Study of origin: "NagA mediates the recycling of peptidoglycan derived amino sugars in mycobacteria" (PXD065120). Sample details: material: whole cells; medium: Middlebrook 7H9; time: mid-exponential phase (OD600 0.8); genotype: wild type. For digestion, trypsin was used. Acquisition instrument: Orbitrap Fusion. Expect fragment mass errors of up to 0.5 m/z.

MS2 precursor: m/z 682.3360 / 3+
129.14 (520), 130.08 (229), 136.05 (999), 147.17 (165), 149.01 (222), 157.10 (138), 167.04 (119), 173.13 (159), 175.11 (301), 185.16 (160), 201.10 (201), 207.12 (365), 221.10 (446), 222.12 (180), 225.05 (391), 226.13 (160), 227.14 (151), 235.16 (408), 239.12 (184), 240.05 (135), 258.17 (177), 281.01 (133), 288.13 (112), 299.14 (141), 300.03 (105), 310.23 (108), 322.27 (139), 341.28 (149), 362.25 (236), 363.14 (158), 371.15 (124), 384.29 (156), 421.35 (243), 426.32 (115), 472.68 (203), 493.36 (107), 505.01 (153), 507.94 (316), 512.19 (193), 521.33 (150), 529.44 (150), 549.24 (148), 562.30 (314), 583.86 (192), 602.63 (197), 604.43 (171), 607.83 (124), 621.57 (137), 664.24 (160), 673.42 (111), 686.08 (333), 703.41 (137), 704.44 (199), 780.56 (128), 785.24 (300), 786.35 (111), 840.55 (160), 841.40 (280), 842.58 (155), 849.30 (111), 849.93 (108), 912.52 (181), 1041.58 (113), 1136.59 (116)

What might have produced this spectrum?
  YAIEHRDEVEQIAESQK (very high)

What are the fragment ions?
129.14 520 y(1)-H2O
130.08 229 none
136.05 999 imm. Y
147.17 165 y(1)
149.01 222 none
157.10 138 none
167.04 119 none
173.13 159 none
175.11 301 none
185.16 160 none
201.10 201 none
207.12 365 a(2)
221.10 446 none
222.12 180 none
225.05 391 none
226.13 160 none
227.14 151 none
235.16 408 b(2)
239.12 184 none
240.05 135 none
258.17 177 y(2)-NH3
281.01 133 none
288.13 112 none
299.14 141 none
300.03 105 none
310.23 108 none
322.27 139 none
341.28 149 none
362.25 236 y(3)
363.14 158 none
371.15 124 none
384.29 156 none
421.35 243 none
426.32 115 none
472.68 203 none
493.36 107 none
505.01 153 none
507.94 316 b(8)++
512.19 193 none
521.33 150 none
529.44 150 none
549.24 148 none
562.30 314 y(5)
583.86 192 none
602.63 197 none
604.43 171 none
607.83 124 none
621.57 137 none
664.24 160 none
673.42 111 none
686.08 333 b(11)++
703.41 137 none
704.44 199 none
780.56 128 none
785.24 300 y(13)++
786.35 111 none
840.55 160 none
841.40 280 none
842.58 155 none
849.30 111 y(14)++
849.93 108 none
912.52 181 none
1041.58 113 none
1136.59 116 none

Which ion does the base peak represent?
m/z 136.05 is labelled imm. Y, which refers to the immonium ion of tyrosine.

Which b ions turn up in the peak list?
b2, b8 and b11.